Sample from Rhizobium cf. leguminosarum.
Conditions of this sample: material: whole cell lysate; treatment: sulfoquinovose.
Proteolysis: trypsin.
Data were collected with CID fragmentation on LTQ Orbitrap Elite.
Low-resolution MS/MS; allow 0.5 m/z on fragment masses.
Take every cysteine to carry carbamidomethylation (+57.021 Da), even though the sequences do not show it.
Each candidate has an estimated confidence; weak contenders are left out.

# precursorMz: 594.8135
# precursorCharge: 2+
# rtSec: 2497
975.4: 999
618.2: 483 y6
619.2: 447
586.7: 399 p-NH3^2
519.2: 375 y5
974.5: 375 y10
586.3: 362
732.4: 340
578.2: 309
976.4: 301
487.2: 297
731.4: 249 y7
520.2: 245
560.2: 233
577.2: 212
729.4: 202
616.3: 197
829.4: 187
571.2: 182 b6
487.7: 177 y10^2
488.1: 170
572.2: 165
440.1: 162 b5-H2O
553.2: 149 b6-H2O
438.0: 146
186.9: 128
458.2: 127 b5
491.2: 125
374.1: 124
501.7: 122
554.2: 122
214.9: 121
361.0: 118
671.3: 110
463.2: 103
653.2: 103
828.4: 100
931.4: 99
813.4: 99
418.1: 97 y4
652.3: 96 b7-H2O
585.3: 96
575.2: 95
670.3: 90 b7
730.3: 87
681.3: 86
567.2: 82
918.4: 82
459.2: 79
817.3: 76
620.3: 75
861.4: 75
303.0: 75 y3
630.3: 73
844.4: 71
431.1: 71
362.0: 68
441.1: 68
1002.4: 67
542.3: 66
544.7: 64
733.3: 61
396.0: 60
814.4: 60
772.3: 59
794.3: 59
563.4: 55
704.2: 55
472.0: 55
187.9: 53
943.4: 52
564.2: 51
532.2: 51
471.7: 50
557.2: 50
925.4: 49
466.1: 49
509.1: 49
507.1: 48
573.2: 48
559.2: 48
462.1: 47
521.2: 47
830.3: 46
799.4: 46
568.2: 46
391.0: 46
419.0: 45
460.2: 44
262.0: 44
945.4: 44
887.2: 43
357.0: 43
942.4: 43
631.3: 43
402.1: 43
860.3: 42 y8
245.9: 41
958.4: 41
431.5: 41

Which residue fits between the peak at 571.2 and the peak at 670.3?
The difference is 99.1, which corresponds to valine (V), residue mass 99.1.

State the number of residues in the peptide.
Number of residues: 12.

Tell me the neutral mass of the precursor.
1187.612 Da; that is (m/z − 1.00728) times 2.

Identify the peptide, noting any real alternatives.
TLGGEIVTDAGR [high]

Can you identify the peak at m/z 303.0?
That's y3 at m/z 303.0, in other words the last 3 residues (AGR), charge 1+.